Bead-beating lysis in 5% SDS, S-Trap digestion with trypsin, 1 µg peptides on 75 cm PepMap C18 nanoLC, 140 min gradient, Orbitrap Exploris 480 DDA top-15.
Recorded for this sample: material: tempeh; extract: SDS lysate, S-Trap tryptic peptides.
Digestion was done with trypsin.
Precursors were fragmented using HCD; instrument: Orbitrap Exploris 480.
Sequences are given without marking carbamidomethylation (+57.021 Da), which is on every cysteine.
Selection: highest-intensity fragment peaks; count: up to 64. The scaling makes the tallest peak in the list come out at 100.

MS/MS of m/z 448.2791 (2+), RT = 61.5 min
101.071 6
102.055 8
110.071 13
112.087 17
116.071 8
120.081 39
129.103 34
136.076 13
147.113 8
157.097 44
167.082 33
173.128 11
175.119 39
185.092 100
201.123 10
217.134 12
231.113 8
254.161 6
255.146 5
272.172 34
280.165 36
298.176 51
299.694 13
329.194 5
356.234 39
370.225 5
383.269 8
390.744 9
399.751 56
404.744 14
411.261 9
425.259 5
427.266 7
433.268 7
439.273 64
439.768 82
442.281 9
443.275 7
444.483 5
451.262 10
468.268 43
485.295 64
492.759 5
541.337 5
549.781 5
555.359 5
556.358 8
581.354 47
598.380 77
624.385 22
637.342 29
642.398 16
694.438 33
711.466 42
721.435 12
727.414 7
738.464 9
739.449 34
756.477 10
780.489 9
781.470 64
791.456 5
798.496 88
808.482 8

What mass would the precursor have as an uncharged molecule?
894.544 Da, calculated as (m/z − 1.00728) × 2.

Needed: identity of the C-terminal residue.
Arginine (R).

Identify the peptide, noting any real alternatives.
1) PSIIGRPR (0.99)

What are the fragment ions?
Imm-R-17 (112.09); a2 (157.10); b2-18 (167.08); internal SI-28 (173.13); y1 (175.12); b2 (185.09); internal SI (201.12); y2-18 (254.16); y2-17 (255.15); y2 (272.17); b3-18 (280.17); b3 (298.18); y5^2 (299.69); y6^2 (356.23); a4 (383.27); y7-18^2 (390.74); y7^2 (399.75); b4 (411.26); p-18^2 (439.27); p-17^2 (439.77); y4-17 (468.27); y4 (485.30); y5-17 (581.35); y5 (598.38); b6 (624.39); y6-17 (694.44); y6 (711.47); b7 (721.44); y7-18 (780.49); y7-17 (781.47); y7 (798.50)

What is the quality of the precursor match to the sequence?
+4.1 ppm, based on a calculated m/z of 448.2772.